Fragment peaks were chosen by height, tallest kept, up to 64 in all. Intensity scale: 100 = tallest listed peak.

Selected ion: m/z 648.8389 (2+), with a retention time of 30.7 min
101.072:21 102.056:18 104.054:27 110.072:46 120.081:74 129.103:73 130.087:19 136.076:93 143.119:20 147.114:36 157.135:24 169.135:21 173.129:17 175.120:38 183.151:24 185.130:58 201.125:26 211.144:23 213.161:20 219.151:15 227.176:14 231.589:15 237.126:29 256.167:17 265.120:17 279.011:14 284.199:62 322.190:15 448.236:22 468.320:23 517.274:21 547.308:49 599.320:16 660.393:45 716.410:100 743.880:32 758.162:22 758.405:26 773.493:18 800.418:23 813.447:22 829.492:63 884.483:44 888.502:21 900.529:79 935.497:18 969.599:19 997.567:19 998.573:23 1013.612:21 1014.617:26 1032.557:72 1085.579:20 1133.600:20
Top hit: YTGSDLLVAMAR
Assignment confidence: 99%
Mods: none | Precursor error: +6.8 ppm | Explained intensity: 25% | Bond coverage: 7 of 11 | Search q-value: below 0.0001 | From protein: D-tagatose-1,6-bisphosphate aldolase subunit GatY (DEACI_1561, A0A8S0W2R3)
Explained peaks:
imm. Y 136.076
y10 1032.557
y5 547.308
y6 660.393
y1 175.120
a2 237.126
imm. M 104.054
y4 448.236
y8 888.502
y11 1133.600
b2 265.120
Apparently also in the isolation window: LAVIAIGGNSLIR, charge 2, m/z 648.91; its peaks: b2 185.130, b3 284.199, b5 468.320, y7 716.410, y8 829.492, y9 900.529, y10 1013.612

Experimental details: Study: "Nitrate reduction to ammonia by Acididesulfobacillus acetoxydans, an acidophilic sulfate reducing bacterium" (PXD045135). Taxonomy: Acididesulfobacillus acetoxydans. Experimental condition: strain: DSM 29876; material: cells; medium: anoxic basal medium with glycerol and yeast extract; time: mid-exponential phase; treatment: nitrate as electron acceptor (20 mM nitrate). Proteolysis was carried out with trypsin. Recorded with HCD fragmentation (instrument: Orbitrap Exploris 480).